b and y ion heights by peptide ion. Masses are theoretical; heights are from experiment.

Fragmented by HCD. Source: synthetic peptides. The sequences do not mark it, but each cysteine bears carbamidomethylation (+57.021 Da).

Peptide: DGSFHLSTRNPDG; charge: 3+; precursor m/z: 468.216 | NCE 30
173.056   445 b2 / 260.088   102 b3 / 288.119   270 y3 / 498.746   663 y9++ / 501.244   133 b9++ / 558.263   438 y5 / 558.265   438 b10++ / 572.281   301 y10++ /
606.791   301 b11++ / 615.797   446 y11++ / 644.307   481 y12++ / 659.311   252 y6 / 664.305   106 b12++ / 746.343   999 y7 / 859.427   699 y8 / 996.486   90 y9

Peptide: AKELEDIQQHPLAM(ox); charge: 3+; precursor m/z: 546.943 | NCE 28
166.053   999 y1 / 200.139   296 b2 / 237.090   398 y2 / 329.182   163 b3 / 343.671   74 b6++ / 350.174   17 y3 / 356.676   9 y6++ / 400.213   37 b7++ /
420.705   41 y7++ / 442.266   104 b4 / 447.227   276 y4 / 464.243   22 b8++ / 477.247   19 y8++ / 528.272   36 b9++ / 534.761   4 y9++ / 571.309   110 b5 /
584.286   99 y5 / 596.801   220 b10++ / 645.328   104 b11++ / 655.824   7 y11++ / 686.336   677 b6 / 701.870   388 b12++ / 712.345   159 y6 / 737.388   516 b13++ /
799.420   168 b7 / 840.403   138 y7 / 927.478   35 b8 / 953.487   10 y8 / 1055.537   56 b9 / 1068.514   14 y9 / 1192.596   65 b10

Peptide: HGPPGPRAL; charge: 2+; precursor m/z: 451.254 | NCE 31
132.102   11 y1 / 195.088   889 b2 / 203.139   10 y2 / 292.140   3 b3 / 305.687   127 y6++ / 350.188   30 b7++ / 354.214   494 y7++ / 382.724   15 y8++ /
385.706   23 b8++ / 389.193   5 b4 / 446.215   23 b5 / 456.293   23 y4 / 513.314   83 y5 / 610.367   454 y6 / 707.420   999 y7 / 764.441   854 y8

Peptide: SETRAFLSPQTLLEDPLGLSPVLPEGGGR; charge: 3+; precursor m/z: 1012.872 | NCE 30
175.119   22 y1 / 217.082   11 b2 / 232.140   12 y2 / 286.643   27 y6++ / 289.162   19 y3 / 343.185   18 y7++ / 346.183   143 y4 / 441.246   149 y9++ /
474.231   28 b4 / 475.226   33 y5 / 484.762   51 y10++ / 495.256   6 b9++ / 545.268   31 b5 / 559.285   29 b10++ / 572.279   999 y6 / 609.809   184 b11++ /
666.351   97 b12++ / 674.883   203 y14++ / 685.363   209 y7 / 692.336   56 b6 / 722.893   60 b13++ / 732.396   23 y15++ / 784.431   35 y8 / 787.415   29 b14++ /
796.918   9 y16++ / 805.420   227 b7 / 844.928   36 b15++ / 881.484   903 y9 / 892.452   449 b8 / 893.455   272 b16++ / 949.997   16 b17++ / 960.525   18 y19++ /
968.516   600 y10 / 978.507   51 b18++ / 989.505   14 b9 / 1035.049   26 b19++ / 1078.565   26 b20++ / 1081.600   145 y11 / 1117.564   68 b10 / 1138.621   277 y12 /
1218.611   57 b11 / 1251.706   48 y13 / 1331.695   85 b12 / 1348.758   274 y14 / 1444.779   46 b13 / 1463.785   80 y15 / 1573.822   61 b14 / 1592.828   47 y16 /
1688.849   144 b15 / 1705.912   20 y17

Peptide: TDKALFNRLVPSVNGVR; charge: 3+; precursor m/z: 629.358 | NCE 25
175.119   50 y1 / 217.082   99 b2 / 331.209   9 y3 / 345.177   103 b3 / 364.706   440 y7++ / 414.240   13 y8++ / 416.214   186 b4 / 445.252   22 y4 /
473.759   84 b8++ / 529.298   135 b5 / 530.301   217 b9++ / 544.320   49 y5 / 548.833   21 y10++ / 579.835   999 b10++ / 605.854   113 y11++ / 628.362   44 b11++ /
631.352   61 y6 / 671.878   14 b12++ / 676.366   22 b6 / 679.389   431 y12++ / 721.412   16 b13++ / 728.405   990 y7 / 735.931   566 y13++ / 771.449   846 y14++ /
778.433   9 b14++ / 806.944   10 b15++ / 827.473   34 y8 / 835.497   161 y15++ / 856.478   15 b16++ / 893.010   25 y16++ / 1059.595   9 b9 / 1158.663   85 b10

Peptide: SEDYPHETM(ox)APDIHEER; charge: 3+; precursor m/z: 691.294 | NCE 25
175.119   53 y1 / 217.082   299 b2 / 285.635   113 y4++ / 304.162   112 y2 / 332.109   467 b3 / 342.177   288 y5++ / 399.691   6 y6++ / 433.204   85 y3 /
448.217   410 y7++ / 480.191   14 b8++ / 483.736   75 y8++ / 495.172   95 b4 / 553.708   79 b9++ / 557.253   21 y9++ / 570.263   183 y4 / 589.227   74 b10++ /
592.225   22 b5 / 607.777   68 y10++ / 637.753   6 b11++ / 672.298   50 y11++ / 683.347   109 y5 / 695.267   34 b12++ / 729.284   22 b6 / 740.828   157 y12++ /
751.809   14 b13++ / 789.354   999 y13++ / 798.374   69 y6 / 820.338   30 b14++ / 858.326   42 b7 / 870.886   132 y14++ / 884.860   72 b15++ / 895.427   287 y7 /
928.399   421 y15++ / 949.381   25 b16++ / 959.374   20 b8 / 966.464   51 y8 / 992.921   13 y16++ / 1106.410   27 b9 / 1177.447   127 b10 / 1214.547   15 y10 /
1343.590   18 y11 / 1389.526   47 b12 / 1502.610   22 b13

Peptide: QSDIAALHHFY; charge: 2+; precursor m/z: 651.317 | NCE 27
182.081   379 y1 / 216.098   240 b2 / 329.150   257 y2 / 331.125   313 b3 / 358.679   43 y5++ / 429.716   149 y7++ / 444.209   194 b4 / 466.208   468 y3 /
486.259   89 y8++ / 487.246   96 b9++ / 515.246   103 b5 / 543.772   140 y9++ / 560.780   330 b10++ / 586.283   92 b6 / 587.288   133 y10++ / 603.267   495 y4 /
699.367   55 b7 / 716.352   421 y5 / 787.389   752 y6 / 836.426   89 b8 / 858.426   999 y7 / 971.510   240 y8 / 973.485   113 b9 / 1086.537   383 y9 /
1173.569   172 y10

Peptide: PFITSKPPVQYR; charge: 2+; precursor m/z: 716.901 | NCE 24
245.128   201 b2 / 358.213   127 b3 / 459.260   93 b4 / 546.292   96 b5 / 594.840   193 y10++ / 662.362   36 y5 / 668.375   80 y11++ / 674.387   409 b6 /
759.415   999 y6 / 887.510   137 y7 / 974.542   118 y8 / 1075.589   207 y9

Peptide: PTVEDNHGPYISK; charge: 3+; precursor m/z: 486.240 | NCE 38
147.113   498 y1 / 199.108   500 b2 / 234.145   999 y2 / 298.176   49 b3 / 347.229   242 y3 / 397.177   76 b7++ / 401.216   85 y7++ / 425.688   155 b8++ /
427.219   129 b4 / 474.215   25 b9++ / 510.292   62 y4 / 542.246   141 b5 / 580.273   78 y10++ / 607.345   245 y5 / 629.807   68 y11++ / 656.289   140 b6 /
664.366   489 y6 / 680.331   203 y12++ / 793.348   53 b7 / 801.425   135 y7 / 850.369   102 b8 / 915.468   79 y8 / 1030.495   79 y9 / 1110.485   52 b10 /
1159.538   156 y10

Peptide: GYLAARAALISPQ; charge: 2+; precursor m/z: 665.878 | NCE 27
147.076   96 y1 / 221.092   18 b2 / 244.129   999 y2 / 331.161   541 y3 / 334.176   21 b3 / 387.716   4 b8++ / 405.213   5 b4 / 444.245   20 y4 /
444.259   20 b9++ / 476.250   2 b5 / 500.801   4 b10++ / 544.317   10 b11++ / 555.835   1 y11++ / 557.329   17 y5 / 592.843   7 b12++ / 628.366   2 y6 /
632.352   12 b6 / 703.389   11 b7 / 774.426   55 b8 / 855.505   7 y8 / 887.510   91 b9 / 926.542   15 y9 / 997.579   24 y10 / 1000.594   434 b10 /
1087.626   475 b11 / 1110.663   6 y11

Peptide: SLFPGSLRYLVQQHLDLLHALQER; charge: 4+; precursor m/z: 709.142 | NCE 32
175.119   51 y1 / 201.123   333 b2 / 304.162   15 y2 / 348.192   50 b3 / 377.204   44 y6++ / 432.220   17 y3 / 490.288   24 y8++ / 545.304   69 y4 /
604.343   38 y10++ / 616.341   108 y5 / 659.362   178 y16+++ / 672.873   57 y11++ / 749.090   14 y18+++ / 753.400   105 y6 / 778.101   20 y19+++ / 797.108   106 y20+++ /
801.450   16 b21+++ / 829.459   999 y21+++ / 850.466   22 y14++ / 866.484   43 y7 / 878.482   294 y22+++ / 979.568   47 y8 / 1094.595   80 y9 / 1207.679   39 y10

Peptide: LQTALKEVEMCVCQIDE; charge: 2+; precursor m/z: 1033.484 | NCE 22
242.150   55 b2 / 343.198   36 b3 / 376.171   62 y3 / 414.235   38 b4 / 504.230   163 y4 / 527.319   54 b5 / 652.323   38 b11++ / 655.414   39 b6 /
664.261   497 y5 / 763.329   164 y6 / 784.456   105 b7 / 845.902   726 b14++ / 883.525   400 b8 / 902.444   999 b15++ / 923.360   438 y7 / 959.957   493 b16++ /
1012.567   391 b9 / 1054.400   260 y8 / 1143.608   519 b10 / 1183.443   222 y9 / 1303.638   205 b11 / 1402.707   385 b12 / 1562.738   39 b13

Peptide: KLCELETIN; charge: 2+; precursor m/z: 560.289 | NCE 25
133.061   999 y1 / 246.145   168 y2 / 347.193   35 y3 / 387.197   21 b6++ / 402.217   30 b3 / 437.721   100 b7++ / 476.235   36 y4 / 644.344   110 b5 /
773.386   245 b6 / 874.434   669 b7 / 987.518   746 b8

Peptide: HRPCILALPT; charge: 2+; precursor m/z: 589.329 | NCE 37
120.066   5 y1 / 217.118   999 y2 / 294.167   118 b2 / 330.202   31 y3 / 332.671   149 b5++ / 389.213   263 b6++ / 391.220   2 b3 / 424.732   176 b7++ /
481.274   11 b8++ / 551.251   34 b4 / 664.335   112 b5 / 777.419   106 b6 / 787.438   2 y7 / 848.456   445 b7 / 961.540   242 b8 / 1040.592   3 y9